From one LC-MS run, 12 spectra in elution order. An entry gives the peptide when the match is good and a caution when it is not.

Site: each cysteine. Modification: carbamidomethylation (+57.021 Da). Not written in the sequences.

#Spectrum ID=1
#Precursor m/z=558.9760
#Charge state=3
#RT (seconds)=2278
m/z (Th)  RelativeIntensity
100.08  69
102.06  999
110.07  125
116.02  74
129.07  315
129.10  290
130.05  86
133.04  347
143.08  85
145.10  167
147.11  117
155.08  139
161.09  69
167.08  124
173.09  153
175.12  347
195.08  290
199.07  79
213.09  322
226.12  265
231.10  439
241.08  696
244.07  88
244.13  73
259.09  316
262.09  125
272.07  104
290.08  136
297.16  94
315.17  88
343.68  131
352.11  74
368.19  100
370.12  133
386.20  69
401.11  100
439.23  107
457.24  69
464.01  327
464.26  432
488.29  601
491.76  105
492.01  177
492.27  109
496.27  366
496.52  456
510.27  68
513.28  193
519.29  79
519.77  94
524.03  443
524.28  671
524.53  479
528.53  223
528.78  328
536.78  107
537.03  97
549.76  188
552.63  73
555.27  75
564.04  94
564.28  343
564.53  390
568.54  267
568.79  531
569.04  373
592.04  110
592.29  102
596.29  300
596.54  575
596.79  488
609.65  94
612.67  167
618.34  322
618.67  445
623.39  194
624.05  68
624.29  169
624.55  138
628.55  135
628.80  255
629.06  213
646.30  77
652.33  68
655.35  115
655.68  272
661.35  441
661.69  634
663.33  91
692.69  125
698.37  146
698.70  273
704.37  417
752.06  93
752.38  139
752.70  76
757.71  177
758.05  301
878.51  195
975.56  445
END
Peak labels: 147.11 y1, 623.39 y6, 878.51 y9, 975.56 y10, 488.29 y10^2, 173.09 b2, 244.13 b3, 315.17 b4, 386.20 b5, 457.24 b6, 129.10 y1-H2O, 155.08 b2-H2O, 226.12 b3-H2O, 297.16 b4-H2O, 368.19 b5-H2O, 439.23 b6-H2O, 510.27 b7-H2O, 145.10 a2
Possible peptides:
  ATAAAAATAPPSAPPPGKK [0.90]
PTMs: none | Molecular formula: C74H123N21O23 | Calculated mass: 1673.9101 Da | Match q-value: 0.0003 | Precursor neutral mass: 1673.906 Da

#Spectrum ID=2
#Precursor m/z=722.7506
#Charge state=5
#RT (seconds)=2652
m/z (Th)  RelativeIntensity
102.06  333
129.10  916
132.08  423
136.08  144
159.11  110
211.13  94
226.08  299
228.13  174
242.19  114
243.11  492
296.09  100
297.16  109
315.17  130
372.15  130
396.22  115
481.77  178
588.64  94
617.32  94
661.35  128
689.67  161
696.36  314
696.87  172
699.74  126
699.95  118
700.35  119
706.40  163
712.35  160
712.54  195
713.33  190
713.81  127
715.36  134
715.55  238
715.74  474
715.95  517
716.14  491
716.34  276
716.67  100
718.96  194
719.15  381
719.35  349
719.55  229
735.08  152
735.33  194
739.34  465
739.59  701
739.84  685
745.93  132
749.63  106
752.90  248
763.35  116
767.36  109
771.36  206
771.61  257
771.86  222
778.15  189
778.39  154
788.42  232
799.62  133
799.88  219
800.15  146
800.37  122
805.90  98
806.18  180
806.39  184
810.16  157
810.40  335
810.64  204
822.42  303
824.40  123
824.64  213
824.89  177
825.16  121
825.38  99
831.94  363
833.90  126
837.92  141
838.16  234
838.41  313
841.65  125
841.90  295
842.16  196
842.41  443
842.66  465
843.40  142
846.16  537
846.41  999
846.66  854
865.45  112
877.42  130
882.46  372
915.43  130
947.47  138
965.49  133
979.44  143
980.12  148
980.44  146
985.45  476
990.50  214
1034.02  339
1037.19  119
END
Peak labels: 481.77 y10^2, 696.36 y14^2, 752.90 y15^2, 788.42 y16^2, 831.94 y17^2, 882.46 y18^2, 588.64 y18^3, 990.50 y20^2, 1034.02 y21^2, 689.67 y21^3, 822.42 y25^3, 699.74 y34^5, 243.11 b2, 372.15 b3, 771.86 b14^2, 129.10 y1-H2O, 226.08 b2-NH3, 718.96 prec-H2O^5, 719.15 prec-NH3^5, 102.06 immonium E, 699.95 y34^5+i, 719.35 prec-NH3^5+i, 719.55 prec-NH3^5+2i
Possible peptides:
  NQEENTGNEKPSTISSETSALADKDASAKNSVASK picked at isotope +1 [0.80]
  anything else [0.20]
Precursor neutral mass: 3608.717 Da (M+1 peak)

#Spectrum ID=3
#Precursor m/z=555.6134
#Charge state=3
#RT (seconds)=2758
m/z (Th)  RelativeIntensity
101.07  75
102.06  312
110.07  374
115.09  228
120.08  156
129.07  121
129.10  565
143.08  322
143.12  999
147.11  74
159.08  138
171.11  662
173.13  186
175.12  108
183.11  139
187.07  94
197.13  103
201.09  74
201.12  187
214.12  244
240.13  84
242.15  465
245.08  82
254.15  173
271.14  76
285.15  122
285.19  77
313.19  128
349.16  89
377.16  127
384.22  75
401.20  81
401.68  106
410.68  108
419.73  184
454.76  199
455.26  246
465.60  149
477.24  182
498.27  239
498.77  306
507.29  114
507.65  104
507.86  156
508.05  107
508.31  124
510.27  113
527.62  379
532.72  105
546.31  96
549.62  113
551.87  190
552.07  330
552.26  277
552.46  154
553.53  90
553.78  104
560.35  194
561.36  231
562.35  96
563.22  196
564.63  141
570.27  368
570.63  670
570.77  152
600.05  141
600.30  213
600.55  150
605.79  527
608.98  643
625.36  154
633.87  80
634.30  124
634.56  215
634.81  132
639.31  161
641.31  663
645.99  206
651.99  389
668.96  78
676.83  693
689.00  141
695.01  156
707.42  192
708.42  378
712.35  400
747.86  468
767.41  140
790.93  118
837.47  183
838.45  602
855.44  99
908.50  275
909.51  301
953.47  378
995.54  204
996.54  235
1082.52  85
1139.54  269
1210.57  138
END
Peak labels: 175.12 y1, 510.27 y4, 639.31 y5, 767.41 y6, 838.45 y7, 419.73 y7^2, 953.47 y8, 477.24 y8^2, 1082.52 y9, 1139.54 y10, 570.27 y10^2, 1210.57 y11, 605.79 y11^2, 641.31 y12^2, 676.83 y13^2, 712.35 y14^2, 747.86 y15^2, 171.11 b2, 242.15 b3, 313.19 b4, 455.26 b6, 143.12 a2, 285.19 a4, 549.62 prec-H2O^3, 214.12 internal AAA, 271.14 internal AAAG, 285.15 internal AAAA, 102.06 immonium E
Possible peptides:
  GLAAAAAGEN(+0.98)AKEYTAR [0.99]
PTMs: deamidation on N10 | Molecular formula: C70H113N21O26 | Calculated mass: 1663.8166 Da | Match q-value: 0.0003 | Precursor neutral mass: 1663.818 Da

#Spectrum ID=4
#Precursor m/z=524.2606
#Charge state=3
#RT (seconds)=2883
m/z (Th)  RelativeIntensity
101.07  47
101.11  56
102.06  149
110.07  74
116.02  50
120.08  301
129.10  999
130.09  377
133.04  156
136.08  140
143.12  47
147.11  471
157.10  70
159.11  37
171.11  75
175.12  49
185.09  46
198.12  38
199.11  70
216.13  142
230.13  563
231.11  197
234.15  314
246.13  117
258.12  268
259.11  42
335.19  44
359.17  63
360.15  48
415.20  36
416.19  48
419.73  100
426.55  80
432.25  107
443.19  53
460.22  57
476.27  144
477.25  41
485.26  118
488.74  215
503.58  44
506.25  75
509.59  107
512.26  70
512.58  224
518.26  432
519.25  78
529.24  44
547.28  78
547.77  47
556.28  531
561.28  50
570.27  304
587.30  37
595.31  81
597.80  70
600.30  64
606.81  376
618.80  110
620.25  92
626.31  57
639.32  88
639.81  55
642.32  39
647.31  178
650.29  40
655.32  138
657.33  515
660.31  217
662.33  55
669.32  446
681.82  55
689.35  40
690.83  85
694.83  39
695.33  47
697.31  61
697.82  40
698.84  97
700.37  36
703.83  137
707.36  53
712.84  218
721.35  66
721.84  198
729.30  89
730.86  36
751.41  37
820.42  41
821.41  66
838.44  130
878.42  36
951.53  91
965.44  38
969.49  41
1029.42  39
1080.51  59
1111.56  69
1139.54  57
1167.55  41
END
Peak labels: none made
Possible peptides: unidentified
Precursor neutral mass: 1569.760 Da

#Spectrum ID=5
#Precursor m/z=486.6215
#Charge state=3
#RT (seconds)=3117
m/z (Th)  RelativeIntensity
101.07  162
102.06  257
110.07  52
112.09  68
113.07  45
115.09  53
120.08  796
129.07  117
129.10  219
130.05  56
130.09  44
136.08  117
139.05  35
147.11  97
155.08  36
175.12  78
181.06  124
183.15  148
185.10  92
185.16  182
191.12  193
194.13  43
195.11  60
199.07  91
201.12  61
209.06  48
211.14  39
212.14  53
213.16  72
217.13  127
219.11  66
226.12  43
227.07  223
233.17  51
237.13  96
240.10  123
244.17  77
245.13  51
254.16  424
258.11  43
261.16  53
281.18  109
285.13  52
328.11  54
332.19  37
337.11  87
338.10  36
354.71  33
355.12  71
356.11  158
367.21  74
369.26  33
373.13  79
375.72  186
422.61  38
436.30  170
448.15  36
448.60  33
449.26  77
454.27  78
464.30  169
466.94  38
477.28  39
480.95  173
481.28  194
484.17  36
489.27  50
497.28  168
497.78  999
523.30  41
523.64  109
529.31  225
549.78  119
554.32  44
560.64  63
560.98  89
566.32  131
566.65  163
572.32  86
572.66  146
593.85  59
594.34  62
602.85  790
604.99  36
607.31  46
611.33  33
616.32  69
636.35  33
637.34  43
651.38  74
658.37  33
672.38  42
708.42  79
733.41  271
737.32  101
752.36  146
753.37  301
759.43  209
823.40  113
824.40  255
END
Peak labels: 175.12 y1, 497.28 y4, 375.72 y6^2, 449.26 y7^2, 497.78 y8^2, 554.32 y9^2, 602.85 y10^2, 454.27 y11^3, 254.16 b2, 464.30 b4, 281.18 b5^2, 708.42 b6, 354.71 b6^2, 593.85 b10^2, 636.35 y5-NH3, 733.41 y6-NH3, 367.21 y6-NH3^2, 489.27 y8-NH3^2, 594.34 y10-NH3^2, 672.38 y11-NH3^2, 237.13 b2-NH3, 436.30 a4, 480.95 prec-NH3^3, 183.15 internal PI-CO, 211.14 internal PI, 217.13 internal PF-CO, 226.12 internal PQ, 245.13 internal PF, 101.07 immonium Q, 112.09 immonium R-NH3, 120.08 immonium F, 481.28 prec-NH3^3+i
Possible peptides:
  PRPIPFPRPQPR [0.99]
PTMs: none | Molecular formula: C68H108N22O14 | Calculated mass: 1456.8415 Da | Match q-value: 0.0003 | Precursor neutral mass: 1456.843 Da

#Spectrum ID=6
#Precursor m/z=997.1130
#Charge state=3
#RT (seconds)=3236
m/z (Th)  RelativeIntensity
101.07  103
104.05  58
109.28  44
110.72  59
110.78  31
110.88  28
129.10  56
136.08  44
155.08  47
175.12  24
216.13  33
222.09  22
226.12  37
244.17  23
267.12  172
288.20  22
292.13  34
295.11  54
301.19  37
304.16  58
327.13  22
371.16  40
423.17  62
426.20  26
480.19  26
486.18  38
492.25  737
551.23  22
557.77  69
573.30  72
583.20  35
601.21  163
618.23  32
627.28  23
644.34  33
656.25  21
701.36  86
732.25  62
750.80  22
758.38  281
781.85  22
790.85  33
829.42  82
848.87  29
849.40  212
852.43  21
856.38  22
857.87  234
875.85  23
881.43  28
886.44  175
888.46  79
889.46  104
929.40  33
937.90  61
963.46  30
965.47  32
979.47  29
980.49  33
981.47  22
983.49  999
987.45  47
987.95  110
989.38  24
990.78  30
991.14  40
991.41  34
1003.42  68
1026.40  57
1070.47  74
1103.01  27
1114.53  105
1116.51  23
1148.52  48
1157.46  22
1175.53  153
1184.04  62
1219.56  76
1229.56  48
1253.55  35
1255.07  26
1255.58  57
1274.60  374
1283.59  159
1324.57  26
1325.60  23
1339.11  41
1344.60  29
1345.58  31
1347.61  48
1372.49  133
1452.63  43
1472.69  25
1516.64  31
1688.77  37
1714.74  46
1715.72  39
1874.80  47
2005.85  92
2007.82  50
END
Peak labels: 244.17 y2, 301.19 y3, 573.30 y7, 644.34 y8, 701.36 y9, 758.38 y10, 829.42 y11, 886.44 y12, 983.49 y13, 492.25 y13^2, 1114.53 y14, 557.77 y14^2, 1229.56 y15, 1344.60 y16, 1516.64 y18, 1714.74 y20, 857.87 y20^2, 1070.47 y25^2, 1148.52 y26^2, 1184.04 y27^2, 1219.56 y28^2, 1255.07 y29^2, 1283.59 y30^2, 1347.61 y31^2, 295.11 b2, 423.17 b3, 480.19 b4, 551.23 b5, 849.40 b8, 1175.53 b12, 1274.60 b13, 1472.69 b15, 1874.80 b19, 937.90 b19^2, 2005.85 b20, 1003.42 b20^2, 129.10 y1-H2O, 965.47 y13-H2O, 848.87 y20-H2O^2, 1339.11 y31-NH3^2, 929.40 b19-NH3^2, 267.12 a2, 990.78 prec-H2O^3, 155.08 internal PG, 226.12 internal PGA, 292.13 internal YQ, 327.13 internal PGGD, 371.16 internal PTGD, 426.20 internal PGGDV, 486.18 internal PTGDD, 601.21 internal PTGDDD, 101.07 immonium Q, 104.05 immonium M, 136.08 immonium Y, 1255.58 y29^2+i
Possible peptides:
  MYQGAAARPGGDVPTGDDDMPGAGGAGSGAGPK picked at isotope +1 [0.99]
PTMs: none | Molecular formula: C122H190N38O46S2 | Calculated mass: 2987.3138 Da | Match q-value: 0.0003 | Precursor neutral mass: 2988.317 Da (M+1 peak)

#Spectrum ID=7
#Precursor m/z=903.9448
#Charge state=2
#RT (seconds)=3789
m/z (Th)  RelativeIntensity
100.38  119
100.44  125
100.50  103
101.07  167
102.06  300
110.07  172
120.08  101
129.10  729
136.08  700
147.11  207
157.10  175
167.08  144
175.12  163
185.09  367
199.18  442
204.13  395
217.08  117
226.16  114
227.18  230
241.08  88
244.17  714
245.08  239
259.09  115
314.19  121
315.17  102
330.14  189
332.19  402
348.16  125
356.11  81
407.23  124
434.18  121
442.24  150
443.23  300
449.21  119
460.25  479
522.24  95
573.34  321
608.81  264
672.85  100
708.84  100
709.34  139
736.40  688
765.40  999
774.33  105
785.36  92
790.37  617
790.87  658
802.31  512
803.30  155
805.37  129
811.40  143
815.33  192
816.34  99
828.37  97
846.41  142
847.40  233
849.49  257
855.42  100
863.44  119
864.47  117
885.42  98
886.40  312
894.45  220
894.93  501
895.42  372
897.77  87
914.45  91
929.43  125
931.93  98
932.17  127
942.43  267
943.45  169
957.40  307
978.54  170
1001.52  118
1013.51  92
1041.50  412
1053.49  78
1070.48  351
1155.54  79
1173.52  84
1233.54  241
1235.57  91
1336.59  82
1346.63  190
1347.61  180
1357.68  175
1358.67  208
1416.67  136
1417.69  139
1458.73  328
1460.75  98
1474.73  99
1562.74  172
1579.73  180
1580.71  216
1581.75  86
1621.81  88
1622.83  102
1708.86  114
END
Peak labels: 147.11 y1, 244.17 y2, 407.23 y3, 765.40 y7, 864.47 y8, 1001.52 y9, 1416.67 y14, 708.84 y14^2, 1579.73 y15, 790.37 y15^2, 227.18 b2, 805.37 b8, 942.43 b9, 1041.50 b10, 1562.74 b15, 129.10 y1-H2O, 226.16 y2-H2O, 199.18 a2, 914.45 a9, 1013.51 a10, 894.45 prec-H2O^2, 894.93 prec-NH3^2, 522.24 internal PGGFY, 102.06 immonium E, 110.07 immonium H, 120.08 immonium F, 136.08 immonium Y, 709.34 y14^2+i, 790.87 y15^2+i, 1417.69 y14+i
Possible peptides:
  IIYGGGDEHVPGGFYPK picked at isotope +1 [0.99]
PTMs: none | Molecular formula: C85H120N20O24 | Calculated mass: 1804.8784 Da | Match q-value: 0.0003 | Precursor neutral mass: 1805.875 Da (M+1 peak)

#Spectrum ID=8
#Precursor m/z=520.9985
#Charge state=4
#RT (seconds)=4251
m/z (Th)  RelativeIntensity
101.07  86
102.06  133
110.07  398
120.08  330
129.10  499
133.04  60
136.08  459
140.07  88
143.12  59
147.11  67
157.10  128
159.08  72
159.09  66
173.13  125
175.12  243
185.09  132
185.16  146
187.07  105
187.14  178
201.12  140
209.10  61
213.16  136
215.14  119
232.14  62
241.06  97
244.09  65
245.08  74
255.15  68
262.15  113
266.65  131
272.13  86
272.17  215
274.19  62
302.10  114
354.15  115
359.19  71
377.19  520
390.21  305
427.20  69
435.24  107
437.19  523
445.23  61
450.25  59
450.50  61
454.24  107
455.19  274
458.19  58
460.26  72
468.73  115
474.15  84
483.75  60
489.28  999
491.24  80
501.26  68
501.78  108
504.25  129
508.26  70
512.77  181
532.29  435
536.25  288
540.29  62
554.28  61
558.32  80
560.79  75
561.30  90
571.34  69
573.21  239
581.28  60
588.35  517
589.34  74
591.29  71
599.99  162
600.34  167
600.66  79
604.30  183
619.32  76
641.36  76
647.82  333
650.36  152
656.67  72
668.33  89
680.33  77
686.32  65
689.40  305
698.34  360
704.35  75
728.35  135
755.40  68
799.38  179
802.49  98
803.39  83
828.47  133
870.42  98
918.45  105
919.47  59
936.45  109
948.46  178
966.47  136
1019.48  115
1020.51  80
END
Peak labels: 175.12 y1, 377.19 y2, 591.29 y4, 728.35 y5, 799.38 y6, 936.45 y7, 468.73 y7^2, 504.25 y8^2, 560.79 y9^2, 604.30 y10^2, 647.82 y11^2, 698.34 y12^2, 157.10 b2, 272.13 b3, 458.19 b5, 573.21 b6, 359.19 y2-H2O, 918.45 y7-H2O, 803.39 y14-H2O^2, 129.10 a2, 244.09 internal GDA, 302.10 internal DAD, 445.23 internal HAHV, 110.07 immonium H, 159.09 immonium W
Possible peptides:
  VGDADDITSSLAHAHVDW(+15.99)R [0.75]
  anything else [0.25]
Precursor neutral mass: 2079.965 Da

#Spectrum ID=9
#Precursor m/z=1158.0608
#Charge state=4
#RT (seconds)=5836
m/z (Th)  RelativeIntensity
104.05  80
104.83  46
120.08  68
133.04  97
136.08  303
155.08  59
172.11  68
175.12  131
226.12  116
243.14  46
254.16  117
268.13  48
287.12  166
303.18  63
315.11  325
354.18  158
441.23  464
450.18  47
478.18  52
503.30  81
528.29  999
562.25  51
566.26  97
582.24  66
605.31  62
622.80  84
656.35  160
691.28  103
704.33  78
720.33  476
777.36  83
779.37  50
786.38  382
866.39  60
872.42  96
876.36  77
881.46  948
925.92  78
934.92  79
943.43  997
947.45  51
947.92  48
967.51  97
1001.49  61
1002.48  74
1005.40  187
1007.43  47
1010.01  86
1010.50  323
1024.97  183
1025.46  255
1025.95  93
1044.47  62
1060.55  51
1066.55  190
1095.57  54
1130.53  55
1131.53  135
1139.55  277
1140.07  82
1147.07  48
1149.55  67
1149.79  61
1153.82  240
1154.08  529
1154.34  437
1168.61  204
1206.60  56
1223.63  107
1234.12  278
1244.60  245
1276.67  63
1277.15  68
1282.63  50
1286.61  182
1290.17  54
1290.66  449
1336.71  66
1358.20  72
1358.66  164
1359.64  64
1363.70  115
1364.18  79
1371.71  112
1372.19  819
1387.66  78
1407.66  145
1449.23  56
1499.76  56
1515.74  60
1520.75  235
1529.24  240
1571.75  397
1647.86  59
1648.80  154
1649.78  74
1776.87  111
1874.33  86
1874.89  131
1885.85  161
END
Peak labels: 175.12 y1, 303.18 y2, 528.29 y4, 656.35 y5, 881.46 y7, 441.23 y7^2, 1010.50 y8, 1139.55 y9, 1286.61 y10, 1387.66 y11, 1571.75 y13, 786.38 y13^2, 866.39 y14^2, 1885.85 y16, 943.43 y16^2, 1024.97 y17^2, 254.16 b2, 605.31 b5, 720.33 b6, 777.36 b7, 1002.48 b9, 1131.53 b10, 566.26 b10^2, 1244.60 b11, 622.80 b11^2, 1407.66 b12, 704.33 b12^2, 1520.75 b13, 1648.80 b14, 1776.87 b15, 1010.01 b18^2, 1066.55 b19^2, 1140.07 b20^2, 1168.61 b21^2, 1234.12 b22^2, 1290.66 b23^2, 1372.19 b24^2, 1449.23 b26^2, 1529.24 b27^2, 934.92 y16-NH3^2, 1001.49 b18-NH3^2, 155.08 internal GP, 226.12 internal PQ, 243.14 internal GKG, 315.11 internal PGC, 354.18 internal PQQ, 478.18 internal YPGC, 562.25 internal PSTFE, 104.05 immonium M, 120.08 immonium F, 133.04 immonium C(cam), 136.08 immonium Y, 1025.46 y17^2+i
Possible peptides:
  RPSYTN(+0.98)GPQEIYIQQGKGIFGMIYPGCPSTFEEPQQPQQR picked at isotope +1 [0.90]
PTMs: deamidation on N6 | Molecular formula: C205H307N55O64S2 | Calculated mass: 4627.1900 Da | Precursor neutral mass: 4628.214 Da (M+1 peak)

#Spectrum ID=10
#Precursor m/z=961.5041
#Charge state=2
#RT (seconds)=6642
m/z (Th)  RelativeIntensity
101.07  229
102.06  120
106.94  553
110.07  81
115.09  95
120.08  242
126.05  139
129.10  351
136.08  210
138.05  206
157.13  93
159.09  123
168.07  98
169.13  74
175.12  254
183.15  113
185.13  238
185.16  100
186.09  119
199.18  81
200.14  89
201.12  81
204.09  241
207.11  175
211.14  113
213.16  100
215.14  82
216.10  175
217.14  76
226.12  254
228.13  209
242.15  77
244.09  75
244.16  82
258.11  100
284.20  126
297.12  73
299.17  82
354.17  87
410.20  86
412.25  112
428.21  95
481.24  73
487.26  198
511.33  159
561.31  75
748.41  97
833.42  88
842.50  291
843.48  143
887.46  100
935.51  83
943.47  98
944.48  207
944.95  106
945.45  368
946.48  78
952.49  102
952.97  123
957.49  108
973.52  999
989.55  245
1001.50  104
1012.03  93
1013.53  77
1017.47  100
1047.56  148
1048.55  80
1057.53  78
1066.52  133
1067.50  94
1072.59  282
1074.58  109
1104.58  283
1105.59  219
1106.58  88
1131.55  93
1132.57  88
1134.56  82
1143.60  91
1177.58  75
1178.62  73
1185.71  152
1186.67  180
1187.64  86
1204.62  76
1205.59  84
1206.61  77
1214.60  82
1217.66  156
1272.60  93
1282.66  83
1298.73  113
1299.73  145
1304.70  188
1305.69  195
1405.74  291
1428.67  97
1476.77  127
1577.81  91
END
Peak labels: 175.12 y1, 561.31 y4, 842.50 y7, 989.55 y8, 1104.58 y9, 1217.66 y10, 1304.70 y11, 1405.74 y12, 1476.77 y13, 1577.81 y14, 1177.58 b12, 226.12 b3-H2O, 428.21 b5-H2O, 952.49 prec-H2O^2, 120.08 immonium F, 159.09 immonium W
Possible peptides:
  GSVTTATSLDFPALSWLR [0.99]
PTMs: none | Molecular formula: C87H136N22O27 | Calculated mass: 1920.9945 Da | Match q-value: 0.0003 | Precursor neutral mass: 1920.994 Da

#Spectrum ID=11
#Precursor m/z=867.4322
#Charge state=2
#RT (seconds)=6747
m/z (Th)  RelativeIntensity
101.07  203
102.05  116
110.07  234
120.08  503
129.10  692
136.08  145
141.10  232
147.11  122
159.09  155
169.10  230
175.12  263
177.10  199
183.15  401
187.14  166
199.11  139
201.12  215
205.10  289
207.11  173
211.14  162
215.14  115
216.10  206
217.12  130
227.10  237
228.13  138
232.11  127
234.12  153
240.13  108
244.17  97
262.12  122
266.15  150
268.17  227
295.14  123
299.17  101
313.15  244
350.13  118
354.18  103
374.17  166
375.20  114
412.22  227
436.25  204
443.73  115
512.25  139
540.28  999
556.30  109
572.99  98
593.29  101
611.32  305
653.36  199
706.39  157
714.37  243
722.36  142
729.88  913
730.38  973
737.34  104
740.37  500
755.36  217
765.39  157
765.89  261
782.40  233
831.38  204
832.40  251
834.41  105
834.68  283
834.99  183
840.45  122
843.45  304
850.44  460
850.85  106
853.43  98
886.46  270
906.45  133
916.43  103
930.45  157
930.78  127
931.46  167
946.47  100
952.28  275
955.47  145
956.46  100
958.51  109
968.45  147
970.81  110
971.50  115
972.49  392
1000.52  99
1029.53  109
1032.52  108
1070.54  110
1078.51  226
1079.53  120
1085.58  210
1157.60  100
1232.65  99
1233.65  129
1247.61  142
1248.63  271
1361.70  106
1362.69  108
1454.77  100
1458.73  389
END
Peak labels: 175.12 y1, 706.39 y6, 843.45 y7, 972.49 y8, 1085.58 y9, 1232.65 y10, 1361.70 y11, 1458.73 y12, 729.88 y12^2, 765.39 y13^2, 205.10 b2, 955.47 y8-NH3, 177.10 a2, 374.17 internal PEF, 102.05 immonium E, 110.07 immonium H, 120.08 immonium F, 730.38 y12^2+i, 765.89 y13^2+i, 1233.65 y10+i, 1362.69 y11+i
Possible peptides:
  GFAPEFLEHAFVVDR [0.99]
PTMs: none | Molecular formula: C82H116N20O22 | Calculated mass: 1732.8573 Da | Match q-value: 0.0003 | Precursor neutral mass: 1732.850 Da

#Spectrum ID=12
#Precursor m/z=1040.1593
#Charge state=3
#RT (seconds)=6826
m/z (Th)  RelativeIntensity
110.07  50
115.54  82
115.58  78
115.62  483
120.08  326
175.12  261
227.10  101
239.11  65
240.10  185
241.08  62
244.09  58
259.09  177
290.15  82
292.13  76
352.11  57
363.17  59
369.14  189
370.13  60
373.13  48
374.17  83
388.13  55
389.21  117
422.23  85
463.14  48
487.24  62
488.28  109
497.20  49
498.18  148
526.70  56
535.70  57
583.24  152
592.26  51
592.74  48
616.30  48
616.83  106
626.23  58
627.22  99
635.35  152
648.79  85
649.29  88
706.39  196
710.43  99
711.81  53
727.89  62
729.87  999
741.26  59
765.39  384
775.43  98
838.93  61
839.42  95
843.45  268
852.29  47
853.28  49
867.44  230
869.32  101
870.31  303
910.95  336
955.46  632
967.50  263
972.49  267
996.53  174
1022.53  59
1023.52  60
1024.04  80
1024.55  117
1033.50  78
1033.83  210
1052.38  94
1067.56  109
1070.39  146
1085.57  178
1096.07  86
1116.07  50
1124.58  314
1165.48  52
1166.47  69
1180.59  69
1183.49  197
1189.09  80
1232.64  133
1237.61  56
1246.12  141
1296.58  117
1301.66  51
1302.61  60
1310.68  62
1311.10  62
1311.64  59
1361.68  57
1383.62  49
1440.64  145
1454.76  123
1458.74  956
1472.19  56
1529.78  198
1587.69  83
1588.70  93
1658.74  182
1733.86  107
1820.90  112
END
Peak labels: none made
Possible peptides: no peptide assigned
Precursor neutral mass: 3117.456 Da

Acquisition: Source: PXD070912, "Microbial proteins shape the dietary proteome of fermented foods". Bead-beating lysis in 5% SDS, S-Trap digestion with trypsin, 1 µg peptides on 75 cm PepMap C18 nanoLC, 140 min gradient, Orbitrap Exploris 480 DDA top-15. Experimental condition: material: tempeh; extract: SDS lysate, S-Trap tryptic peptides. Proteins were cut into peptides with trypsin. How were the spectra acquired? On Orbitrap Exploris 480, using HCD.